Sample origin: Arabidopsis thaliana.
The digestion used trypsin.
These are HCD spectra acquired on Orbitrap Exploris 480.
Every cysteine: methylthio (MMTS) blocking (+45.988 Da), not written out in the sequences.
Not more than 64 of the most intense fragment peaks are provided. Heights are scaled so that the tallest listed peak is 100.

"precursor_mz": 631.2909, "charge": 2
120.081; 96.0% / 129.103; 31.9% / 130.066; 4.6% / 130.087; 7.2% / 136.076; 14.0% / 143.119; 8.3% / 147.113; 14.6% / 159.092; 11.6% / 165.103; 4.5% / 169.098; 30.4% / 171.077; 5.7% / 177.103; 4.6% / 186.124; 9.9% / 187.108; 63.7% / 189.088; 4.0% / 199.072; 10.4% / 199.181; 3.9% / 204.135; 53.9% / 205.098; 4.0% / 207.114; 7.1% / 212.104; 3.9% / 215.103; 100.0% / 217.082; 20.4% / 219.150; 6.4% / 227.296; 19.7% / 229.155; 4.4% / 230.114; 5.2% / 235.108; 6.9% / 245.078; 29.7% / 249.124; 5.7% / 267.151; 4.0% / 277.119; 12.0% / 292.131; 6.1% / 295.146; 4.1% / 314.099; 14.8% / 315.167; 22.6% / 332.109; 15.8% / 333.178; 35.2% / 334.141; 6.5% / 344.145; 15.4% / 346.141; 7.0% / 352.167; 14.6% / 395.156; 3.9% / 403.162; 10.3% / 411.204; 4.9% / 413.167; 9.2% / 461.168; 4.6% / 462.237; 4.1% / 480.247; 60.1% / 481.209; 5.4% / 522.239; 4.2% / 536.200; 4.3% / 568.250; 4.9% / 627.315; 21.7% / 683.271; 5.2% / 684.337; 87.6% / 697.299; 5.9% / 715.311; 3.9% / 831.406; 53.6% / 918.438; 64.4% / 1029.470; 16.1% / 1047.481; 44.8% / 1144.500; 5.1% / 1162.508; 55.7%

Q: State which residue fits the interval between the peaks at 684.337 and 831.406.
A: Observed difference: 147.069. Matching residue: phenylalanine (F). Residue mass: 147.068.

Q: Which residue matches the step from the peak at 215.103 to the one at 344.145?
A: It works out to 129.042, which fits glutamate (E) (residue mass 129.043).

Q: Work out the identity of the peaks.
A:
120.08: immonium F
129.10: y1-H2O+
130.09: y1-NH3+
147.11: y1+
177.10: int(FG-CO)
186.12: y2-H2O+
187.11: a2+
189.09: int(ES-CO)
199.07: int(ES-H2O)
204.14: y2+
205.10: int(FG)
207.11: int(SF-CO)
215.10: b2+
217.08: int(ES)
235.11: int(SF)
245.08: int(DE)
249.12: int(FE-CO)
267.15: int(FF-CO)
277.12: int(FE)
292.13: int(SFG)
295.15: int(FF)
314.10: int(DES-H2O)
315.17: y3-H2O+
332.11: int(DES)
333.18: y3+
334.14: int(FEG)
344.15: b3+
352.17: int(FGF)
413.17: b4-H2O+
462.24: y4-H2O+
480.25: y4+
481.21: int(GFFE)
627.32: y5+
684.34: y6+
831.41: y7+
918.44: y8+
1029.47: y9-H2O+
1047.48: y9+
1144.50: y10-H2O+
1162.51: y10+

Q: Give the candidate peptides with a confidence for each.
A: VDESFGFFEGK
Assignment confidence: 99%
Alternatives: nothing close

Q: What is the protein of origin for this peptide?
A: Uncharacterized protein AT4g20720 (F21C20.70, Q9SVH5), residues 330 to 340; number of other genes with the same peptide: 7.

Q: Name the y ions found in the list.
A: y1, y2, y3, y4, y5, y6, y7, y8, y9 and y10.

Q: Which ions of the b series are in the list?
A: b2 and b3.